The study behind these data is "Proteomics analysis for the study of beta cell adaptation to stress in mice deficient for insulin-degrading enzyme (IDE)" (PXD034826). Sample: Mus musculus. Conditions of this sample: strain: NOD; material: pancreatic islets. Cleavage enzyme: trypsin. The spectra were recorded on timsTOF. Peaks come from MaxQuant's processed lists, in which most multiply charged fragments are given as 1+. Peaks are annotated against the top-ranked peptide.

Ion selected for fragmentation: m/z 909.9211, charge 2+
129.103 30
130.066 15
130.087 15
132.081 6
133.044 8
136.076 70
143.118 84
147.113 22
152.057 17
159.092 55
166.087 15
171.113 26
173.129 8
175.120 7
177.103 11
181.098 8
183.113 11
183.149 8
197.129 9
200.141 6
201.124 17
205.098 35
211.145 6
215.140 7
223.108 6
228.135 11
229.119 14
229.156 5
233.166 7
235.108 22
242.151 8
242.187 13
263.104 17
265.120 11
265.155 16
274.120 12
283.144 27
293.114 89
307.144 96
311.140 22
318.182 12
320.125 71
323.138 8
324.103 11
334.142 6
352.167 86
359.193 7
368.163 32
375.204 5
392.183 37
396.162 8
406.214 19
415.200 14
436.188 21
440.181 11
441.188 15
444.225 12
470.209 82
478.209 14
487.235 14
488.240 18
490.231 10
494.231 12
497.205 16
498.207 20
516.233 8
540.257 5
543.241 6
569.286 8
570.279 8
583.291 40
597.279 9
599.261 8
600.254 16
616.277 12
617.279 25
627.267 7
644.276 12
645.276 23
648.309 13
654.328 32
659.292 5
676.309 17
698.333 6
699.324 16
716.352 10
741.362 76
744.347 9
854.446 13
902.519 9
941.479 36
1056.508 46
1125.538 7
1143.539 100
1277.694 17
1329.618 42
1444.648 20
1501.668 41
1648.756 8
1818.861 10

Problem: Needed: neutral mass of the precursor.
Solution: From (m/z − 1.00728) × 2 we get 1817.828 Da.

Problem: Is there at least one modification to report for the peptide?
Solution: Yes. Present: carbamidomethylation on C15.

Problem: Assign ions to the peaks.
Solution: 147.113 is y1, 307.144 is y2, 470.209 is y3, 583.291 is y4, 654.328 is y5, 741.362 is y6, 854.446 is y7, 941.479 is y8, 1056.508 is y9, 1143.539 is y10, 1329.618 is y11, 1444.648 is y12, 1501.668 is y13, 171.113 is b2, 318.182 is b3, 375.204 is b4, 490.231 is b5, 676.309 is b6, 129.103 is y1-H2O, 130.087 is y1-NH3, 1125.538 is y10-H2O, 143.118 is a2, 173.129 is internal SI-CO, 177.103 is internal FG-CO, 183.113 is internal SI-H2O, 201.124 is internal SI, 205.098 is internal FG, 274.120 is internal WS, 320.125 is internal FGD, 324.103 is internal YC(+57.02), 359.193 is internal SISA, 133.044 is imm. C(cam), 136.076 is imm. Y, 159.092 is imm. W

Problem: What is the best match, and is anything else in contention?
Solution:
* GIFGDWSDSISALYC(+57.02)K, probability 99%

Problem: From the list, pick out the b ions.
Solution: b2, b3, b4, b5 and b6.